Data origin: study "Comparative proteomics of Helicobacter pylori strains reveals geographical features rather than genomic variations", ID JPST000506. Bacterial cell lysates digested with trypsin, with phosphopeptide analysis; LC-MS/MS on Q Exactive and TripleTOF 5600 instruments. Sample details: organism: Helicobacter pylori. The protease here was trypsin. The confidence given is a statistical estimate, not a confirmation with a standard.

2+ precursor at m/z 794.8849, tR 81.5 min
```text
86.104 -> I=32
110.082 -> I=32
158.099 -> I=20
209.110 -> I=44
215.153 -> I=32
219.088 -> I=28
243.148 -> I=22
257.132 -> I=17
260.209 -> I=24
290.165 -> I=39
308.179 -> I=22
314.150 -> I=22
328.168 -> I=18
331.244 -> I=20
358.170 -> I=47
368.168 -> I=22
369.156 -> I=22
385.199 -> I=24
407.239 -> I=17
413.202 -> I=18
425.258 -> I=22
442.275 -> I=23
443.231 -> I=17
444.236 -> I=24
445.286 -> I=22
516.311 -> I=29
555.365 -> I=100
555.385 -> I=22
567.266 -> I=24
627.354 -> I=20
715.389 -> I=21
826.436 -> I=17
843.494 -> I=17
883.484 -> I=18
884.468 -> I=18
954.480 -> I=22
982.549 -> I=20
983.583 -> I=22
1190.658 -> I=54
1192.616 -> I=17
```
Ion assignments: 445.29 (y4), 516.31 (y5), 627.35 (y6-NH3), 826.44 (y8-NH3)
Peptide matches:
1) LEDMQEQAQANALK, 0.60
2) something else, 0.40
Measured neutral mass: 1587.755 Da